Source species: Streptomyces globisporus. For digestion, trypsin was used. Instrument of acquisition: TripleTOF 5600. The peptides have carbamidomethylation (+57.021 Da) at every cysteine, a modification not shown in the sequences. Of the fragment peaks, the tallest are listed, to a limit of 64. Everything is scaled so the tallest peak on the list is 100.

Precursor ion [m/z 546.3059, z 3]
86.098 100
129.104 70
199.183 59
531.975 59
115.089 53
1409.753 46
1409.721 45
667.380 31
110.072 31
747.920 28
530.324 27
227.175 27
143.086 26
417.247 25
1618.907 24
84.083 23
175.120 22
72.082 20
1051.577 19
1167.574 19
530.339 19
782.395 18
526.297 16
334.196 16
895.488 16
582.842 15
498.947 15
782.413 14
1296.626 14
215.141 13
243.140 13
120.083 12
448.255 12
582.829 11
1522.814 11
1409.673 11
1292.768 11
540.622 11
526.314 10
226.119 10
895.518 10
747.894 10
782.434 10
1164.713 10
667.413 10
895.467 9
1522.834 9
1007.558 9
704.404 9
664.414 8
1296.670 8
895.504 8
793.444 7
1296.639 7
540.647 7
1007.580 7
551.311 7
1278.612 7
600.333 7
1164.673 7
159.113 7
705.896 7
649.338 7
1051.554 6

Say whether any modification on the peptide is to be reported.
Yes, the peptide has carbamylation on the N-terminus.

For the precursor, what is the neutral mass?
A neutral mass of 1635.896 Da follows from (m/z − 1.00728) × 3.

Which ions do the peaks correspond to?
m/z 175.12: y1 +R
m/z 417.25: y3 +LE
m/z 530.32: y4 +L
m/z 667.38: y5 +H
m/z 334.20: y5^2
m/z 782.41: y6 +D
m/z 895.50: y7 +I
m/z 448.26: y7^2
m/z 1051.58: y9 +GV
m/z 526.30: y9^2
m/z 1164.67: y10 +L
m/z 582.84: y10^2
m/z 1292.77: y11 +K
m/z 704.40: y12^2 +D
m/z 747.92: y13^2 +S
m/z 498.95: y13^3
m/z 540.62: prec-17^3
m/z 72.08: imm(V)
m/z 86.10: imm(L/I)
m/z 110.07: imm(H)

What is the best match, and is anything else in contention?
[Carbamyl]-VSDKLGVIDHLLER
Est. probability: 0.85